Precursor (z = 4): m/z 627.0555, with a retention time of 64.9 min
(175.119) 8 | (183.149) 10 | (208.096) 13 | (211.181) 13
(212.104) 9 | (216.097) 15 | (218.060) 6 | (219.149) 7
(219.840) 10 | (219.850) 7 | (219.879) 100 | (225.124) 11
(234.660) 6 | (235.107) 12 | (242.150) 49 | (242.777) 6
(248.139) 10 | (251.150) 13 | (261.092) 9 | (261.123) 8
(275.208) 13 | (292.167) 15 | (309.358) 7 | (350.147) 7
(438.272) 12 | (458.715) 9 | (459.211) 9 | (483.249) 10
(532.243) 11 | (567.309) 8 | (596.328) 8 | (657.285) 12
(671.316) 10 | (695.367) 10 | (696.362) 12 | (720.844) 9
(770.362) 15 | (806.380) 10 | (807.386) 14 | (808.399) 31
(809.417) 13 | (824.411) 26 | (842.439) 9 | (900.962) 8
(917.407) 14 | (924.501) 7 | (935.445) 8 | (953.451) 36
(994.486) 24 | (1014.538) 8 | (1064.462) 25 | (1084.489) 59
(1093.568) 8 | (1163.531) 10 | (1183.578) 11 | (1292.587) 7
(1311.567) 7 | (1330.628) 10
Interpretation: LQQFFNHIM[+15.9949]FVMEQEEYKK (prob. 0.99)
Elemental formula: C115H169N27O32S2
Precursor error: +2.4 ppm
Share of listed intensity explained: 32%
Fragment matches:
y2+	275.208
y3+	438.272
y4+	567.309
y5+	696.362
y6+	824.411
y7+	953.451
y8+	1084.489
y9+	1183.578
y10+	1330.628
b2+	242.150
y6-NH3+	807.386
y7-H2O+	935.445
b2-NH3+	225.124

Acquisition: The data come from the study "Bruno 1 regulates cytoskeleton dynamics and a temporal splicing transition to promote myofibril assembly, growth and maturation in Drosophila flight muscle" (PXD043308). Source organism: Drosophila melanogaster. Experimental condition: material: flight muscle. Protein cleavage by trypsin. The instrument in this experiment was Q Exactive HF; ions were fragmented by HCD.